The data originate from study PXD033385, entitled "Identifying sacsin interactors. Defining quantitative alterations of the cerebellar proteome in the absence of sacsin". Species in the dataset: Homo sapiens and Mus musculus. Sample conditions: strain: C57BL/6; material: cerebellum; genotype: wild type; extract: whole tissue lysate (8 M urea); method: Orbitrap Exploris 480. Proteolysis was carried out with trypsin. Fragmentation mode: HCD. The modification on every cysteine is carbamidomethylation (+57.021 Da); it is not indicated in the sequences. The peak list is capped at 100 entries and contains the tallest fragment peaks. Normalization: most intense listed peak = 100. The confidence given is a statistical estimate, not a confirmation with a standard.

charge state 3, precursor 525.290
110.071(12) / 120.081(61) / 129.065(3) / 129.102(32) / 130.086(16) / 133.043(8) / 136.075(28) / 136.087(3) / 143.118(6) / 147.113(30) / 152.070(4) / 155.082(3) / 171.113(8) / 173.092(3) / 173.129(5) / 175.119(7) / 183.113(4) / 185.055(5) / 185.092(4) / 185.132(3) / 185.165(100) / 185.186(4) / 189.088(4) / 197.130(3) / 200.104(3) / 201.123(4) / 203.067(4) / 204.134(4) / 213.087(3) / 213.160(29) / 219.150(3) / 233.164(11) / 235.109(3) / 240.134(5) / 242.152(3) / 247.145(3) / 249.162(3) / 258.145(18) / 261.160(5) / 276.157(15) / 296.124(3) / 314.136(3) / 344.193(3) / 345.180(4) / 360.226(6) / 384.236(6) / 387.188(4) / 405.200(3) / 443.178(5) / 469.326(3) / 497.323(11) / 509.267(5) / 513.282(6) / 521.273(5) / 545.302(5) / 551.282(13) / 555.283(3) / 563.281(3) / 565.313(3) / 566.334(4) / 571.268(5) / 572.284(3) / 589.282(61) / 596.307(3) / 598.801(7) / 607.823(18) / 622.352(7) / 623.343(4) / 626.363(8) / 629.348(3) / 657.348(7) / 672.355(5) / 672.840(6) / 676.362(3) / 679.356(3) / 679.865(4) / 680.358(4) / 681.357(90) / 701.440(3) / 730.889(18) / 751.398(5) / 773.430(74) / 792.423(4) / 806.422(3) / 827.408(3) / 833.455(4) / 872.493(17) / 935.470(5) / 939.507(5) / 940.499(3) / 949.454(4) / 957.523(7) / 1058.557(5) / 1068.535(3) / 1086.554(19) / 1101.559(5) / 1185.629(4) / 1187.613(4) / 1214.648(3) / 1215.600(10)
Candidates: {"LVFLLRQDPSEEK": "99%"}
Mods: none; Monoisotopic mass: 1572.8512 Da; Cleavages seen: 8 of 12; From protein: Calsyntenin-1 (Clstn1, Q9EPL2); Residues: 427-439; Organism: Mus musculus; Measured neutral mass: 1572.848 Da; Residues whose order the peaks leave open: L5-D8, P9-S10
Labelled peaks: [(185.17, "a2"), (681.36, "y11(2+)"), (120.08, "F immonium"), (589.28, "y5"), (129.10, "y1-18"), (147.11, "y1"), (213.16, "b2"), (607.82, "y10(2+)"), (258.15, "y2-18"), (730.89, "y12(2+)"), (130.09, "y1-17"), (276.16, "y2"), (551.28, "y9(2+)"), (233.16, "internal FL-28"), (513.28, "internal LRQD"), (360.23, "b3"), (672.84, "y11-17(2+)"), (1101.56, "y9"), (261.16, "internal FL"), (443.18, "internal PSEE"), (672.36, "y11-18(2+)"), (571.27, "y5-18"), (185.09, "internal PS"), (387.19, "y3-18"), (405.20, "y3"), (314.14, "internal PSE"), (213.09, "internal DP"), (296.12, "internal PSE-18"), (1214.65, "y10"), (247.15, "internal VF"), (219.15, "internal VF-28")]